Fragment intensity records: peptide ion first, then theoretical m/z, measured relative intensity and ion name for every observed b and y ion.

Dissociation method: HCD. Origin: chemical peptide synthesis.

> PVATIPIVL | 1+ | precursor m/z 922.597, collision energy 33
- 197.128=369 b2
- 231.170=138 y2
- 268.166=768 b3
- 369.213=999 b4
- 441.307=400 y4
- 482.297=169 b5
- 554.391=46 y5
- 579.350=77 b6

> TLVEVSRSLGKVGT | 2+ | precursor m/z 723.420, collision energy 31
- 120.066=111 y1
- 215.139=814 b2
- 314.207=185 b3
- 404.250=74 y4
- 443.250=185 b4
- 461.272=148 y5
- 542.318=74 b5
- 566.820=37 y11^2
- 585.846=111 b11^2
- 616.354=370 y12^2
- 635.380=999 b12^2
- 663.891=333 b13^2
- 672.896=148 y13^2
- 785.452=74 b7
- 817.489=74 y8
- 872.484=74 b8
- 904.521=148 y9
- 985.568=259 b9
- 1003.589=148 y10
- 1042.589=185 b10
- 1132.632=296 y11
- 1170.684=222 b11
- 1231.700=222 y12

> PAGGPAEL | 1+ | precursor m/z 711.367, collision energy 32
- 169.097=210 b2
- 226.119=240 b3
- 261.145=130 y2
- 283.140=999 b4
- 380.193=649 b5
- 429.234=689 y4
- 451.230=629 b6
- 486.256=360 y5
- 580.273=939 b7
- 614.314=140 y7

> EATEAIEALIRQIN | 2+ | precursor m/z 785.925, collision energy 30
- 133.061=549 y1
- 201.087=180 b2
- 246.145=220 y2
- 302.135=310 b3
- 502.214=280 b5
- 530.305=579 y4
- 615.298=180 b6
- 643.389=420 y5
- 756.473=290 y6
- 827.510=579 y7
- 956.552=999 y8
- 1069.636=639 y9
- 1140.674=310 y10
- 1197.647=170 b11
- 1325.706=180 b12

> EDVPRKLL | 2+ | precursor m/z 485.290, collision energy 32
- 132.102=120 y1
- 245.077=400 b2
- 245.186=40 y2
- 313.721=180 y5^2
- 344.145=10 b3
- 363.201=20 b6^2
- 363.255=290 y6^2
- 373.281=20 y3
- 419.743=140 b7^2
- 420.769=50 y7^2
- 529.382=60 y4
- 597.299=20 b5
- 626.435=999 y5
- 838.478=90 b7
- 840.530=80 y7

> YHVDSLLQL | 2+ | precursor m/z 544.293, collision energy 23
- 132.102=170 y1
- 260.160=340 y2
- 301.130=30 b2
- 358.174=30 b6^2
- 373.245=50 y3
- 400.198=30 b3
- 414.716=380 b7^2
- 478.745=140 b8^2
- 515.225=30 b4
- 602.257=50 b5
- 715.341=999 b6
- 828.425=949 b7
- 956.484=310 b8